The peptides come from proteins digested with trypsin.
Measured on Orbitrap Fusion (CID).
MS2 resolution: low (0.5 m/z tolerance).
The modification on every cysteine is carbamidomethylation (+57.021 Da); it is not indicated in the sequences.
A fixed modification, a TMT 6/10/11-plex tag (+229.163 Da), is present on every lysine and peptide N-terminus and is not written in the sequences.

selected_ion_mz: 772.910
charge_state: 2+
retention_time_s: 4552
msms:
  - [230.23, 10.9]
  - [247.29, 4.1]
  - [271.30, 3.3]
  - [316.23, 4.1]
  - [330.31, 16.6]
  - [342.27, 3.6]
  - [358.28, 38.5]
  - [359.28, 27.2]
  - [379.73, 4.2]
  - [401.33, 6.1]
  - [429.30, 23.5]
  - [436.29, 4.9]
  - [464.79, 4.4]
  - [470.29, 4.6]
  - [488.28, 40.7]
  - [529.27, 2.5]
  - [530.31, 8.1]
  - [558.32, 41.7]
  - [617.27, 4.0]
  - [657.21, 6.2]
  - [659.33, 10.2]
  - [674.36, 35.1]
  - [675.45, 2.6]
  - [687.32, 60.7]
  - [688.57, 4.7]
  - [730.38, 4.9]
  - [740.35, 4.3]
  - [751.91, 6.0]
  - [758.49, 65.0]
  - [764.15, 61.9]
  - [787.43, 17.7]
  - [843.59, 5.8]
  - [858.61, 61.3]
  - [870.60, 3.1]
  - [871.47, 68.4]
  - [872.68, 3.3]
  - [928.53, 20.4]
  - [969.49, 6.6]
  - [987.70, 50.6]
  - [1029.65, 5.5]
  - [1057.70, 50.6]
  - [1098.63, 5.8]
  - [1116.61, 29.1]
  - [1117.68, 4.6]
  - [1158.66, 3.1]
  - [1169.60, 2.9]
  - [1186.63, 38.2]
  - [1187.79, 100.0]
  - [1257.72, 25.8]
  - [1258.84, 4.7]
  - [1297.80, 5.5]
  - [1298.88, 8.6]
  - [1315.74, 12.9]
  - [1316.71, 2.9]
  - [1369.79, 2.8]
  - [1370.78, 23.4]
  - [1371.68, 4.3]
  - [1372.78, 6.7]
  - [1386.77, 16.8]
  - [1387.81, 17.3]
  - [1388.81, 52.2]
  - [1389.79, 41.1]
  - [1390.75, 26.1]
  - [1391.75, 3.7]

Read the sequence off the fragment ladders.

Precursor: m/z 772.910; charge: 2+; neutral mass: 1543.805 Da.

y ions, from the C-terminus, starting at water plus a proton (19.018):
y(n) 359.28: +340.26 = residues left unassigned
y(n) 488.28: +129.00 = E
y(n) 617.27: +128.99 = E
y(n) 674.36: +57.09 = G
y(n) 787.43: +113.07 = L/I
y(n) 858.61: +71.18 = A
y(n) 987.70: +129.09 = E
y(n) 1116.61: +128.91 = E
y(n) 1187.79: +71.18 = A
From the final y ion to the whole peptide (MH+): 357.02 = Q with the terminal +229.16

b ions, from the N-terminus, starting at a proton (1.007):
b1 358.28: +357.27 = Q with the terminal +229.16
b2 429.30: +71.02 = A
b3 558.32: +129.02 = E
b4 687.32: +129.00 = E
b5 758.49: +71.17 = A
b6 871.47: +112.98 = L/I
b7 928.53: +57.06 = G
b8 1057.70: +129.17 = E
b9 1186.63: +128.93 = E
b10 1257.72: +71.09 = A
b11 1370.78: +113.06 = L/I
Last b ion to whole peptide (MH+, less water): 156.02 = R

The assignment is QAEEAIGEEALR, and calculation gives its mass as 1543.804 Da. The mass differences alone cannot distinguish L from I.

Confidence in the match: very high
Interpreted peaks: 359.28: y3, 488.28: y4, 617.27: y5, 674.36: y6, 787.43: y7, 858.61: y8, 987.70: y9, 1116.61: y10, 1187.79: y11, 358.28: b1, 429.30: b2, 558.32: b3, 687.32: b4, 758.49: b5, 871.47: b6, 928.53: b7, 1057.70: b8, 1186.63: b9, 1257.72: b10, 1370.78: b11, 271.30: y2-NH3, 342.27: y3-NH3, 470.29: y4-H2O, 969.49: y9-H2O, 1098.63: y10-H2O, 740.35: b5-H2O, 330.31: a1, 401.33: a2, 530.31: a3, 659.33: a4, 730.38: a5, 843.59: a6, 1029.65: a8, 1158.66: a9, 764.15: p-H2O++, 675.45: y6 isotope, 1117.68: y10 isotope, 1258.84: b10 isotope, 1371.68: b11 isotope